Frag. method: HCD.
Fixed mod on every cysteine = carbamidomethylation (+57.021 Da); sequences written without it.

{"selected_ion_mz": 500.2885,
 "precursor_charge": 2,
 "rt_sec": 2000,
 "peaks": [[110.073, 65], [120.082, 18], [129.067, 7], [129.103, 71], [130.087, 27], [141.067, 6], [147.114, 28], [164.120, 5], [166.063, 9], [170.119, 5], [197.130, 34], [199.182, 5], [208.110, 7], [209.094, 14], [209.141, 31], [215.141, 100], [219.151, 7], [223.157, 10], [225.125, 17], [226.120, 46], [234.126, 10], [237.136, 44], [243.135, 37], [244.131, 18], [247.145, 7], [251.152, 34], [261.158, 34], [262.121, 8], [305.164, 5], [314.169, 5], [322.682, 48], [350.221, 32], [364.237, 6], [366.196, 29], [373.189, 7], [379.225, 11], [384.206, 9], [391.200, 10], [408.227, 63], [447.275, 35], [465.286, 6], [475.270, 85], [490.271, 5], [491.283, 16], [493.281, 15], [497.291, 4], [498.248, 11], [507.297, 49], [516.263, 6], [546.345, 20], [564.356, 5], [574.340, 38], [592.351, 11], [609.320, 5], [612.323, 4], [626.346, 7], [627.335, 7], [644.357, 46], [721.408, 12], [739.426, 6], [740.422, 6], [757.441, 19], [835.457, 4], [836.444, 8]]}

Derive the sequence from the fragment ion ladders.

Precursor m/z 500.2885, charge 2+, neutral mass 998.562 Da.

y ions read from the C-terminal end; the starting point is water plus a proton (19.018):
y1 147.114: +128.096 = K
y2 261.158: +114.044 = N
y3 408.227: +147.069 = F
y4 507.297: +99.070 = V
y5 644.357: +137.060 = H
y6 757.441: +113.084 = L/I
From the last y ion to the intact peptide (MH+): 242.13 = a gap that fits E + L/I, or K + N (order open)

b series from the N-terminal end, starting value H+ (1.007):
b2 243.135: +242.128 = a gap that fits E + L/I, or K + N (order open)
b4 493.281: +250.146 = a gap that fits H + L/I (order open)
b5 592.351: +99.070 = V
b6 739.426: +147.075 = F
The gap from the last b ion to the whole peptide (MH+, less water) is 242.13, which corresponds to a gap that fits E + L/I, or K + N (order open)

Result: [242.128 Da]LHVFNK, incomplete where a mass is shown. L stands for leucine or isoleucine, which have the same mass.

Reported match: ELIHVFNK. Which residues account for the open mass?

EL weighs 242.127, for the gap of 242.128.
Peptide mass: 998.555 Da (calculated).

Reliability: 99%
Explained peaks: {"110.073": "immonium H", "120.082": "immonium F", "129.103": "y(1)-H2O", "130.087": "y(1)-NH3", "147.114": "y(1)", "209.141": "HV-CO internal", "215.141": "a(2)", "223.157": "IH-CO internal", "225.125": "b(2)-H2O", "234.126": "FN-CO internal", "237.136": "HV internal", "243.135": "b(2)", "244.131": "y(2)-NH3", "247.145": "b(4)^2", "251.152": "IH internal", "261.158": "y(2)", "262.121": "FN internal", "314.169": "y(5)-NH3^2", "322.682": "y(5)^2", "350.221": "IHV internal", "364.237": "LIH internal", "379.225": "y(6)^2", "384.206": "HVF internal", "391.200": "y(3)-NH3", "408.227": "y(3)", "465.286": "a(4)", "475.270": "b(4)-H2O", "490.271": "y(4)-NH3", "491.283": "p-H2O^2", "493.281": "b(4)", "497.291": "IHVF internal", "498.248": "HVFN internal", "507.297": "y(4)", "564.356": "a(5)", "574.340": "b(5)-H2O", "592.351": "b(5)", "627.335": "y(5)-NH3", "644.357": "y(5)", "721.408": "b(6)-H2O", "739.426": "b(6)", "740.422": "y(6)-NH3", "757.441": "y(6)", "835.457": "b(7)-H2O", "836.444": "b(7)-NH3"}